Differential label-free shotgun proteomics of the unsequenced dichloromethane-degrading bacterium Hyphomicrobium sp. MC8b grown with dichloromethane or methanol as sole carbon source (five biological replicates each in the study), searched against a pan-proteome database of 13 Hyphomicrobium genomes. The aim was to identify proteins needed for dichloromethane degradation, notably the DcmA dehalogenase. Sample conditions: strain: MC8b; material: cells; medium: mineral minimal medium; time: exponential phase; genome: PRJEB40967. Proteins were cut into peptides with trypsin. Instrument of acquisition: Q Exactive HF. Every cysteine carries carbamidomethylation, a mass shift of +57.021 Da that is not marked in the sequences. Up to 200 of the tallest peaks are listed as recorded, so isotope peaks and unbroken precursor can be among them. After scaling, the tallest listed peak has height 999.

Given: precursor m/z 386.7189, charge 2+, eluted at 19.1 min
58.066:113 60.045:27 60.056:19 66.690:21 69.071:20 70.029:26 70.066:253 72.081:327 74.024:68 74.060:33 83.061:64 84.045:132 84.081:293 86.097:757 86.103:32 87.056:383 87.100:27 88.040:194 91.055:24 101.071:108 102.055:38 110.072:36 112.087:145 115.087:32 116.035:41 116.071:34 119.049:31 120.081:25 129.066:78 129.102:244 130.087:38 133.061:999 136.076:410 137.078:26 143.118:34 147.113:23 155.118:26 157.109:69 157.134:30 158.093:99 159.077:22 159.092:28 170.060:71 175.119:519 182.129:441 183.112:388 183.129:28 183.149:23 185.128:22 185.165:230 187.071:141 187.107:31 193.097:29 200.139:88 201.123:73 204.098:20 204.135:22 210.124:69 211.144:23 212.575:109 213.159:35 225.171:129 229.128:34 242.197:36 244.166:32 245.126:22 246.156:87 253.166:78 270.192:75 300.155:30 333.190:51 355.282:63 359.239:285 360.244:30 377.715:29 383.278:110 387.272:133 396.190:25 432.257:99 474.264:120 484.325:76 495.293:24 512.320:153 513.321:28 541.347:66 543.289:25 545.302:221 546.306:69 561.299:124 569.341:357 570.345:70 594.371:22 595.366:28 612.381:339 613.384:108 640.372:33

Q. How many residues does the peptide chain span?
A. The peptide has 7 residues.

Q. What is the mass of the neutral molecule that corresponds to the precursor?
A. Using (m/z − 1.00728) × 2, the mass is 771.423 Da.

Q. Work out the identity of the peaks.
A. 84.05 imm(E-H2O), 86.10 imm(L/I), 87.06 imm(N), 87.10 imm(L/I)+i, 102.06 imm(E), 112.09 imm(R-NH3), 116.04 y(1)-NH3, 133.06 y(1), 187.07 y(2)-NH3, 204.10 y(2), 242.20 a(2), 253.17 b(2)-NH3, 270.19 b(2), 300.16 internal-LEG, 355.28 a(3), 377.72 parent-H2O^2, 383.28 b(3), 484.33 a(4), 495.29 b(4)-NH3, 512.32 b(4), 513.32 b(4)+i, 541.35 a(5), 569.34 b(5), 570.35 b(5)+i, 612.38 a(6), 613.38 a(6)+i, 640.37 b(6)

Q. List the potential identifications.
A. RLLEGAN (confidence 95%)